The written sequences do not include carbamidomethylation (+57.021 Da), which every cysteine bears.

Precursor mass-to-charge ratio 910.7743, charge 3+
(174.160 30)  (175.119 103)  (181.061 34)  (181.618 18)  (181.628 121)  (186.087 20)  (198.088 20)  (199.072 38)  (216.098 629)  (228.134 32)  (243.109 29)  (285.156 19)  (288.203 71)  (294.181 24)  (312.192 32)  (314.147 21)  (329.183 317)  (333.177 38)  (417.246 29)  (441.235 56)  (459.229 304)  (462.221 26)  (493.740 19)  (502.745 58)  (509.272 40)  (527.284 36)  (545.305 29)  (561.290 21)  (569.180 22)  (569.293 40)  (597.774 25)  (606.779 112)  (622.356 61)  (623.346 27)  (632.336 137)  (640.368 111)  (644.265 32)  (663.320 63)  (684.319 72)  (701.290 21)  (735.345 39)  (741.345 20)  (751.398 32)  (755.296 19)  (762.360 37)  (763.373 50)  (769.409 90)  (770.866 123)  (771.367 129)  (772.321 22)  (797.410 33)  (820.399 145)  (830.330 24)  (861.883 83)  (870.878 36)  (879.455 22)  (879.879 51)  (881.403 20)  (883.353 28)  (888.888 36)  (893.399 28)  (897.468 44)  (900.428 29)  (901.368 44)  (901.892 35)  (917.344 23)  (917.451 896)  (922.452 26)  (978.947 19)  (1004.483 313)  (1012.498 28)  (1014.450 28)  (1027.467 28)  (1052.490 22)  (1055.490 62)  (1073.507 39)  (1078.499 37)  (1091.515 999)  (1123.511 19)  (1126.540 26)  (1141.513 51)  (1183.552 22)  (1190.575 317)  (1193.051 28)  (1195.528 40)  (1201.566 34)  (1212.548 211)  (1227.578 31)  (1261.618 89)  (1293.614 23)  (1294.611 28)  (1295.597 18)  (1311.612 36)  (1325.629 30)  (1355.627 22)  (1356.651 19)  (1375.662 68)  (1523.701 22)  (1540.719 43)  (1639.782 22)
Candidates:
  SQLPTLEQDGGTQNAVSSPGMSQELR | 0.99
Calculated monoisotopic mass: 2729.2926 Da
Precursor error: +3.1 ppm
Matched intensity: 73%
Cleavages seen: 22 of 25
Protein: Transcriptional coactivator YAP1 (Yap1, A0A9J7FXZ8)
Protein positions: 340-365
Organism: Cricetulus griseus
Stretches of unproven order: S1-Q2, P4-T5
Interpreted peaks: 175.119 is y1+, 186.087 is internal NA, 198.088 is b2-H2O+, 199.072 is b2-NH3+, 216.098 is b2+, 243.109 is internal QN, 285.156 is internal NAV, 288.203 is y2+, 294.181 is internal LPT-H2O, 312.192 is internal LPT, 314.147 is internal QNA, 329.183 is b3+, 417.246 is y3+, 441.235 is internal PTLE, 459.229 is y8++, 493.740 is y9-H2O++, 502.745 is y9++, 509.272 is b5-H2O+, 527.284 is b5+, 545.305 is y4+, 569.293 is internal PTLEQ, 622.356 is b6-H2O+, 623.346 is b6-NH3+, 632.336 is y5+, 640.368 is b6+, 684.319 is internal PTLEQD, 751.398 is b7-H2O+, 763.373 is y6+, 769.409 is b7+, 820.399 is y7+, 879.455 is b8-H2O+, 897.468 is b8+, 900.428 is y8-NH3+, 917.451 is y8+, 1004.483 is y9+, 1012.498 is b9+, 1052.490 is b10-NH3+, 1073.507 is y10-H2O+, 1091.515 is y10+, 1126.540 is b11+, 1190.575 is y11+, 1193.051 is y23-NH3++, 1201.566 is y23++, 1227.578 is b12+, 1261.618 is y12+, 1375.662 is y13+, 1523.701 is b15-NH3+, 1540.719 is b15+, 1639.782 is b16+

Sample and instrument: Organism(s): Cricetulus griseus. A non-antibody-producing CHO-K1GS cell line was grown in shake flasks to compare the proteome of exponential and stationary growth phases. Cells were harvested at 96 h (exponential, n = 4 flasks) and at 168 h (stationary, n = 4 flasks) after seeding. Sample conditions: strain: CHO-K1GS (non-antibody producing); material: cell pellet; medium: CD FortiCHO with 4 mM L-glutamine; treatment: cycloheximide before harvest; dose: 100 µg/ml for 5 min; time: 96 h (exponential phase). The digestion used trypsin. Instrument = Orbitrap Eclipse; fragmentation = HCD.